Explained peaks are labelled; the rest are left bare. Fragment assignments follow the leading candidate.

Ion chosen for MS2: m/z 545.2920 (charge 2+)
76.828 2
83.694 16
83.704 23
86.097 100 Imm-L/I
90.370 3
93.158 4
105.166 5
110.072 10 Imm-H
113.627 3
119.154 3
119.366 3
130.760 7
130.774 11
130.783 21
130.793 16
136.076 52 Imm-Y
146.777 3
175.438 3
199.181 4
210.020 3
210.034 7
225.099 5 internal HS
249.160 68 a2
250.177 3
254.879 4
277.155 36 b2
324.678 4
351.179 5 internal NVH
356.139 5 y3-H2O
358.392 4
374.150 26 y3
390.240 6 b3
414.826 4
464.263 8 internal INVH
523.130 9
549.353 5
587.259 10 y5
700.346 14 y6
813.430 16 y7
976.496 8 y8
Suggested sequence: IYIINVHSM
Match confidence: 0.99
Other candidates: none
Share of listed intensity explained: 68%
Taxon: Homo sapiens
Observed mass: 1088.569 Da
Residues the ladder does not order: N5-V6, H7-M9

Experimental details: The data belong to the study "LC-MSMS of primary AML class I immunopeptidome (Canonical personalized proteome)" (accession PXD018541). Taxonomy: Homo sapiens. Recorded for this sample: material: leukemic blasts; clinical group: acute myeloid leukemia; extract: MHC class I peptides. Proteolytic digestion was not part of the sample preparation. Acquisition instrument: Q Exactive HF.